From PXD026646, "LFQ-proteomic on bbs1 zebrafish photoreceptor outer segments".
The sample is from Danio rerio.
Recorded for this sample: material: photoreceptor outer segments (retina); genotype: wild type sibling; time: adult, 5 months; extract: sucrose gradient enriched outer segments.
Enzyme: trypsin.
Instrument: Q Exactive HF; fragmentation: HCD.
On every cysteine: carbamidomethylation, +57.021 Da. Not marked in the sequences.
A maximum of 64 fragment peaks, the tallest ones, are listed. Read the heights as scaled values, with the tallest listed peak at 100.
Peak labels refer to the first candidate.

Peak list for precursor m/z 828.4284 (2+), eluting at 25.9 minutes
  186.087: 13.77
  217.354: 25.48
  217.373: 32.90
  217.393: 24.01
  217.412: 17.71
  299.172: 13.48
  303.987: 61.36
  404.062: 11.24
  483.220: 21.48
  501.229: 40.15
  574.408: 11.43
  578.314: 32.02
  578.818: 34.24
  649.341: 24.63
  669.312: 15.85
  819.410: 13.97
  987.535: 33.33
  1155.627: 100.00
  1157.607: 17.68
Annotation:
- y5, 649.341
- y8 +PLQ, 987.535
- y10 +PA, 1155.627
- y10++, 578.314
- b3 +LGQ, 299.172
- b5 +SD, 501.229
- b7 +PA, 669.312
- b5-H2O, 483.220
- precursor-H2O++, 819.410
- internal GQ, 186.087
- y10++ isotope, 578.818
Rank 1: LGQSDPAPLQHHVEK
Certainty: highly likely
Alternatives: none
Molecular formula: C72H114N22O23
Intensity explained: 63%
Bond coverage: 4 of 14
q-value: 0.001
Order taken from the database: L1-Q3, S4-D5, P6-A7, P8-Q10, H11-K15